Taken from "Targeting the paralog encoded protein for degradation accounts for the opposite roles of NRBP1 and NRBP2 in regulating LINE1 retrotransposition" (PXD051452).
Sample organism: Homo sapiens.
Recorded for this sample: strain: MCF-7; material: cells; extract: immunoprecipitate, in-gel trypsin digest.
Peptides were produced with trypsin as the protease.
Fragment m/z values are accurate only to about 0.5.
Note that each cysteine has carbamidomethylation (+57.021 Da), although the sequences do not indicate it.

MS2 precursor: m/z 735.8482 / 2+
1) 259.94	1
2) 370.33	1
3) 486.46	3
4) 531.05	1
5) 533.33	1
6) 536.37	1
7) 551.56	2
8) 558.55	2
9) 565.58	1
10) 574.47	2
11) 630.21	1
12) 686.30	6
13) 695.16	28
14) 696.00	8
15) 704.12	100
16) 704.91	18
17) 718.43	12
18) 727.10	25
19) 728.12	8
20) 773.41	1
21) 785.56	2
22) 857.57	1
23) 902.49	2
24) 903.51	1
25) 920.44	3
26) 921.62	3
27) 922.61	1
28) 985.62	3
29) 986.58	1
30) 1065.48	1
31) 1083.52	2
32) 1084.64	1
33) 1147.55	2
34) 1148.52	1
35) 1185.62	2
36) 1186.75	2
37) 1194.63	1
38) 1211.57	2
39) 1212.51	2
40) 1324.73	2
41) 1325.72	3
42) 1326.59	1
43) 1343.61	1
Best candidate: [Acetyl]-SRAEAESM[Oxidation]YQIK
Certainty: very likely
Runners-up: none
Mass error: -0.1 ppm | Share of listed intensity explained: 18% | Cleavages seen: 6 of 11 | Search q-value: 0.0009 | Observed mass: 1469.682 Da | Order taken from the database: S1-E4, A5-E6, I11-K12
Peak annotations:
727.10: prec-H2O++
686.30: b6
920.44: b8
985.62: y8
486.46: b4
1211.57: b10
902.49: b8-H2O
1083.52: b9
1084.64: b9 isotope
986.58: y8 isotope
773.41: b7